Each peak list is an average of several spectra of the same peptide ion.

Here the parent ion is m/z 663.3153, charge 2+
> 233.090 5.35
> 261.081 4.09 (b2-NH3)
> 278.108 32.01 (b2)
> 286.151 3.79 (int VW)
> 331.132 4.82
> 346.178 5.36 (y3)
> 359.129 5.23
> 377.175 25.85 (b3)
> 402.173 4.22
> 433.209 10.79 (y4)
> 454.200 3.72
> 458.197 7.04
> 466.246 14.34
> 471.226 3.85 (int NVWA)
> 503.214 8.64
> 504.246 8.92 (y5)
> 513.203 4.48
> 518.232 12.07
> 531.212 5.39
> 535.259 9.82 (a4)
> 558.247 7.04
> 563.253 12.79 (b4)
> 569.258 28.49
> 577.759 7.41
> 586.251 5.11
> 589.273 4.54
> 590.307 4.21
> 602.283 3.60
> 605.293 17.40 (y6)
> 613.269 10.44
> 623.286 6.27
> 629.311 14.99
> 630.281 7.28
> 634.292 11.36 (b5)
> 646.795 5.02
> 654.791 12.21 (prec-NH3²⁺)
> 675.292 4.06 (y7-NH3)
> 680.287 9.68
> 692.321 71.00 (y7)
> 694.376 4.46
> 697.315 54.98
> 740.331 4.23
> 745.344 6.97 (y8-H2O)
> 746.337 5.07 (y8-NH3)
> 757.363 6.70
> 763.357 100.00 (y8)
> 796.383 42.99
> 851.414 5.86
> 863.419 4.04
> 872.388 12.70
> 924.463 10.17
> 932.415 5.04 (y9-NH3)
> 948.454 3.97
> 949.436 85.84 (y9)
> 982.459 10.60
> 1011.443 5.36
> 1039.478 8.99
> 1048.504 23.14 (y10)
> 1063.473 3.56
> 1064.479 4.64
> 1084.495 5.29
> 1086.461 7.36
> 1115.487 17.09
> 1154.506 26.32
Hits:
* YNVWASTASGNR: 0.99
PTMs: none
Explained intensity: 52%
Bond coverage: 8 of 11
Order taken from the database: Y1-N2, G10-R12

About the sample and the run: The sample was prepared from Zea mays. Ion dissociation was performed by CID.